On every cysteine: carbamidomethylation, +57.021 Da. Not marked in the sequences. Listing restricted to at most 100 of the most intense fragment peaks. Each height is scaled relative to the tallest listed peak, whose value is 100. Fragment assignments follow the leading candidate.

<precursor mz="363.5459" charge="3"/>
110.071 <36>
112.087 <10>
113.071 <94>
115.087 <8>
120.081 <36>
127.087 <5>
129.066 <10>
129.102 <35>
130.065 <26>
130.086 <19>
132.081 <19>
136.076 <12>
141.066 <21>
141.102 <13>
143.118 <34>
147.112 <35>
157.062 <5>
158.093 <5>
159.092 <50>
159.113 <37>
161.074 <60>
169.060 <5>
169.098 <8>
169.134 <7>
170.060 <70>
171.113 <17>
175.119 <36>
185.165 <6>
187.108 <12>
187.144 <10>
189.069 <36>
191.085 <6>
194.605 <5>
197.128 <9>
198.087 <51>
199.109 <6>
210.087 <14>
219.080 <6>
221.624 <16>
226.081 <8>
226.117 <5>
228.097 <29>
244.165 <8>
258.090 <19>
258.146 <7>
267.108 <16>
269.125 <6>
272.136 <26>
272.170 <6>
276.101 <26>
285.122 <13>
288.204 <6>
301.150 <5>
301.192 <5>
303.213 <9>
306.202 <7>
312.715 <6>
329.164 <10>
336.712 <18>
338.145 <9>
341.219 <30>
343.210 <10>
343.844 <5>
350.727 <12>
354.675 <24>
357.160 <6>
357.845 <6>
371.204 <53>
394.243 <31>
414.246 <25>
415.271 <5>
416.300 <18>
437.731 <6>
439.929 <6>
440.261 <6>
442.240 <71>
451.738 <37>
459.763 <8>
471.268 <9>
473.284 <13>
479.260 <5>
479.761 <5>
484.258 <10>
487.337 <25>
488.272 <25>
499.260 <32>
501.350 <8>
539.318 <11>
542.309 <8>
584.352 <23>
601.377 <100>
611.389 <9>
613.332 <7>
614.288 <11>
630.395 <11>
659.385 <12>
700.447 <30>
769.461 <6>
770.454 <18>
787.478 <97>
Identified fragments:
  147.112 y1
  303.213 y2
  416.300 y3
  487.337 y4
  601.377 y5
  301.192 y5++
  700.447 y6
  350.727 y6++
  787.478 y7
  394.243 y7++
  459.763 y8++
  488.272 y9++
  171.113 b2
  129.102 y1-H2O
  130.086 y1-NH3
  584.352 y5-NH3
  769.461 y7-H2O
  770.454 y7-NH3
  479.761 y9-NH3++
  143.118 a2
  258.090 internal GMS-H2O
  276.101 internal GMS
  301.150 internal SVN
  112.087 Imm-R-NH3
Peptide: IGMSVNAIRK
ID confidence: 50%
Lower-ranked matches: IGMSVNALRK, probability 50%
Precursor neutral mass: 1087.616 Da

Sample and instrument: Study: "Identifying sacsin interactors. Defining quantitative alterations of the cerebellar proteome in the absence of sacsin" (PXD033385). The study covers Homo sapiens and Mus musculus. Conditions of this sample: strain: C57BL/6; material: cerebellum; genotype: Sacs knockout; extract: whole tissue lysate (8 M urea); method: Orbitrap Exploris 480. Digested with trypsin. Note that fragmentation was by HCD.